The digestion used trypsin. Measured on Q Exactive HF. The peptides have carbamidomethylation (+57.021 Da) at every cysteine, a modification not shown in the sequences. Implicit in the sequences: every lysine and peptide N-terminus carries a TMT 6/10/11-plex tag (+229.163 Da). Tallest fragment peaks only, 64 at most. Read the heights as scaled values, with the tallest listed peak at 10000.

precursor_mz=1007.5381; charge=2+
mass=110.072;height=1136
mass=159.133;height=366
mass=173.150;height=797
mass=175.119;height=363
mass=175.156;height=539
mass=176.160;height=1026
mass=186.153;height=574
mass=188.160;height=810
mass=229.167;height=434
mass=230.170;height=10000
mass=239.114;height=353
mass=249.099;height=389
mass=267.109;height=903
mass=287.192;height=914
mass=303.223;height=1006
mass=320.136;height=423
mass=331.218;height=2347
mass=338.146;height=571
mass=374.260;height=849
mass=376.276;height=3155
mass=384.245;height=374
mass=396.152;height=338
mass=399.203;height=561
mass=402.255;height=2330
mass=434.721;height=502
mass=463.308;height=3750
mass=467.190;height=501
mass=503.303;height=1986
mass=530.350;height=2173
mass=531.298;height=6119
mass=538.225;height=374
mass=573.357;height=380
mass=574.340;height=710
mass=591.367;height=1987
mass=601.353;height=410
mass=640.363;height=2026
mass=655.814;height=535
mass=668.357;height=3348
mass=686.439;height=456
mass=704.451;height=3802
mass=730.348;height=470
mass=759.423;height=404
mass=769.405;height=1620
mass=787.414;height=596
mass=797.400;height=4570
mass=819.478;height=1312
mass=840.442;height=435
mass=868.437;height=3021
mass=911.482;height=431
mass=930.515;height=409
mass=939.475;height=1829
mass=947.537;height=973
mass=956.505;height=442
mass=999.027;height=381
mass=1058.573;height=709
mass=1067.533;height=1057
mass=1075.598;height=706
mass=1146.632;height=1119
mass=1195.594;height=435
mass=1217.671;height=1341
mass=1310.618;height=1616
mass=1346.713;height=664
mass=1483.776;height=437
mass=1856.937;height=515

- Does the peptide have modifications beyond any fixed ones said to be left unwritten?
  Modifications to report: none.

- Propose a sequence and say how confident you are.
  TAEHEAAQQDLQSK
ID confidence: 0.99
Not ruled out: none

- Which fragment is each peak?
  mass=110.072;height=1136 [Imm-H]
mass=159.133;height=366 [?]
mass=173.150;height=797 [?]
mass=175.119;height=363 [?]
mass=175.156;height=539 [?]
mass=176.160;height=1026 [?]
mass=186.153;height=574 [?]
mass=188.160;height=810 [?]
mass=229.167;height=434 [?]
mass=230.170;height=10000 [cleaved tag]
mass=239.114;height=353 [int. EH-CO]
mass=249.099;height=389 [int. EH-H2O]
mass=267.109;height=903 [int. EH]
mass=287.192;height=914 [?]
mass=303.223;height=1006 [a1]
mass=320.136;height=423 [int. AEH-H2O]
mass=331.218;height=2347 [b1]
mass=338.146;height=571 [int. AEH]
mass=374.260;height=849 [a2]
mass=376.276;height=3155 [y1]
mass=384.245;height=374 [b2-H2O]
mass=396.152;height=338 [int. EHE]
mass=399.203;height=561 [?]
mass=402.255;height=2330 [b2]
mass=434.721;height=502 [?]
mass=463.308;height=3750 [y2]
mass=467.190;height=501 [int. AEHE]
mass=503.303;height=1986 [a3]
mass=530.350;height=2173 [?]
mass=531.298;height=6119 [b3]
mass=538.225;height=374 [?]
mass=573.357;height=380 [y3-H2O]
mass=574.340;height=710 [y3-NH3]
mass=591.367;height=1987 [y3]
mass=601.353;height=410 [?]
mass=640.363;height=2026 [a4]
mass=655.814;height=535 [b10²⁺]
mass=668.357;height=3348 [b4]
mass=686.439;height=456 [y4-H2O]
mass=704.451;height=3802 [y4]
mass=730.348;height=470 [?]
mass=759.423;height=404 [?]
mass=769.405;height=1620 [a5]
mass=787.414;height=596 [?]
mass=797.400;height=4570 [b5]
mass=819.478;height=1312 [y5]
mass=840.442;height=435 [a6]
mass=868.437;height=3021 [b6]
mass=911.482;height=431 [a7]
mass=930.515;height=409 [y6-NH3]
mass=939.475;height=1829 [b7]
mass=947.537;height=973 [y6]
mass=956.505;height=442 [?]
mass=999.027;height=381 [parent-NH3²⁺]
mass=1058.573;height=709 [y7-NH3]
mass=1067.533;height=1057 [b8]
mass=1075.598;height=706 [y7]
mass=1146.632;height=1119 [y8]
mass=1195.594;height=435 [b9]
mass=1217.671;height=1341 [y9]
mass=1310.618;height=1616 [b10]
mass=1346.713;height=664 [y10]
mass=1483.776;height=437 [y11]
mass=1856.937;height=515 [?]

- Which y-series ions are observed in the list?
  y1, y2, y3, y4, y5, y6, y7, y8, y9, y10 and y11.

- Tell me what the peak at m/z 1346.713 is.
  The peak at m/z 1346.713 comes from y10, that is, the last 10 residues (EAAQQDLQSK), charge 1+.

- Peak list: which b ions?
  b1, b2, b3, b4, b5, b6, b7, b8, b9 and b10.

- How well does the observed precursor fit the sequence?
  The deviation from the calculated m/z of 1007.5339 is +4.2 ppm.